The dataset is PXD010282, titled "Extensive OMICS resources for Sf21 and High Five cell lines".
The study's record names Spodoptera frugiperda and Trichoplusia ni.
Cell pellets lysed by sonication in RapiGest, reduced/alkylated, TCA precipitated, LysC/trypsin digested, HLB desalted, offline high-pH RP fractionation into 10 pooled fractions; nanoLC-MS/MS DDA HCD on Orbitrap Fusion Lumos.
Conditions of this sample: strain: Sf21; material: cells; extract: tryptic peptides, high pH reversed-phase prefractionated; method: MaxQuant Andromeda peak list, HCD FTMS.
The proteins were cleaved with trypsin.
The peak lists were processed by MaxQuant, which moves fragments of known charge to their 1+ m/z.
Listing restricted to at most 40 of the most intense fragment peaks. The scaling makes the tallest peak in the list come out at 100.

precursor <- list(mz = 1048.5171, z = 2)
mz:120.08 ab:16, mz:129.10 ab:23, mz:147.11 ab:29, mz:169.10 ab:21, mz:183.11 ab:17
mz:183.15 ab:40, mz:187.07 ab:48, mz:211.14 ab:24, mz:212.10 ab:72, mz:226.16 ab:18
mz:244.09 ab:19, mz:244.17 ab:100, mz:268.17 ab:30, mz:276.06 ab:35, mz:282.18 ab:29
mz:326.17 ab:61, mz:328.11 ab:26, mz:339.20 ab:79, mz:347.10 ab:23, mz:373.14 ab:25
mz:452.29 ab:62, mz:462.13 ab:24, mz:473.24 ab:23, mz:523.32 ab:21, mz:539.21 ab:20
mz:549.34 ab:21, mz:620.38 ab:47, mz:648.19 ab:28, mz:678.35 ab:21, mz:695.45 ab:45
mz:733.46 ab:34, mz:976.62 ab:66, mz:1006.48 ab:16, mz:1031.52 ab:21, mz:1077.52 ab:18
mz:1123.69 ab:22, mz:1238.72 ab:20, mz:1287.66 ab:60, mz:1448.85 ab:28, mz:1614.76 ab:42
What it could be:
1. ADGEC[+57.0215]DPIDFPIAPAVAIPK (99%)
Modified residues: carbamidomethylation on C5
Chemical formula: C94H146N22O30S
Calculated mass: 2095.0296 Da
Matched intensity: 61%
Backbone bonds with an ion: 10 of 19
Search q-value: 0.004
Order taken from the database: A1-D2, C5-D6, P7-I8, P11-A13, P14-I18
Assignments:
| m/z | ion |
|---|---|
| 120.08 | imm(F) |
| 129.10 | y1-H2O |
| 147.11 | y1 |
| 187.07 | b2 |
| 226.16 | y2-H2O |
| 244.09 | b3 |
| 244.17 | y2 |
| 268.17 | internal PAV |
| 282.18 | internal PIA |
| 326.17 | internal DPI |
| 339.20 | internal APAV |
| 347.10 | internal GEC[+57.0215] |
| 373.14 | b4 |
| 452.29 | internal PAVAI |
| 462.13 | internal DGEC[+57.0215] |
| 473.24 | internal PIDF |
| 549.34 | internal PIAPAV |
| 648.19 | b6 |
| 695.45 | y7 |
| 976.62 | y10 |
| 1123.69 | y11 |
| 1238.72 | y12 |
| 1448.85 | y14 |